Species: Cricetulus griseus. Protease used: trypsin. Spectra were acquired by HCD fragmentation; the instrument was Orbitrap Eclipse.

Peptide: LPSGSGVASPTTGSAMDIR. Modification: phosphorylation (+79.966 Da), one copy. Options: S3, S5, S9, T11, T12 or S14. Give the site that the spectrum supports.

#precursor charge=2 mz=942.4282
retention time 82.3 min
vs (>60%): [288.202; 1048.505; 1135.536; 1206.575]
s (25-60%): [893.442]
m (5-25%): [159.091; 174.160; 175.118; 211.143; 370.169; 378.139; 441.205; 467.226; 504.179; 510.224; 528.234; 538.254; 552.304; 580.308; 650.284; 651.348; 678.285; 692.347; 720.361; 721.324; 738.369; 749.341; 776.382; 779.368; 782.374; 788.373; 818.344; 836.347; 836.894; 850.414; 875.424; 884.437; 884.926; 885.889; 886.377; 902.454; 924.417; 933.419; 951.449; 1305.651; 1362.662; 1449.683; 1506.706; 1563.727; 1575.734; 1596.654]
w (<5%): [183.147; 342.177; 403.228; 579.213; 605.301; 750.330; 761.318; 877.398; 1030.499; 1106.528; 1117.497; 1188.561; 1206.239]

The site turns out to be S3: LPS[+79.9663]GSGVASPTTGSAMDIR. Agreement with b3 at 378.139, y15 at 1449.683 and y16 at 1506.706 is found for S3 but not for S5. ion(s): y11 at 1135.536, y12 at 1206.575 and y14 at 1362.662 | fits: S3 | does not fit: S9. The evidence from y10 at 1048.505, y11 at 1135.536 and y12 at 1206.575 fits S3 and not T11.

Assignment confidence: 0.98
Peak annotations: {"1048.505": "y10", "1206.575": "y12", "1135.536": "y11", "288.202": "y2", "893.442": "parent-H3PO4++", "580.308": "b7-H3PO4", "885.889": "y18++", "788.373": "y17-H3PO4++", "1362.662": "y14", "933.419": "b10", "818.344": "b9-H2O", "836.894": "y18-H3PO4++", "650.284": "a7", "651.348": "b8-H3PO4", "678.285": "b7", "1506.706": "y16", "850.414": "y8", "467.226": "y9-H2O++", "175.118": "y1", "738.369": "b9-H3PO4", "1575.734": "y17-H3PO4", "378.139": "b3", "836.347": "b9", "1305.651": "y13", "1449.683": "y15", "1596.654": "b17", "951.449": "y9", "504.179": "b5-H2O", "692.347": "y6", "211.143": "b2", "183.147": "a2", "605.301": "y5", "579.213": "b6", "1188.561": "y12-H2O", "403.228": "y3", "1117.497": "b12-H2O", "1030.499": "y10-H2O"}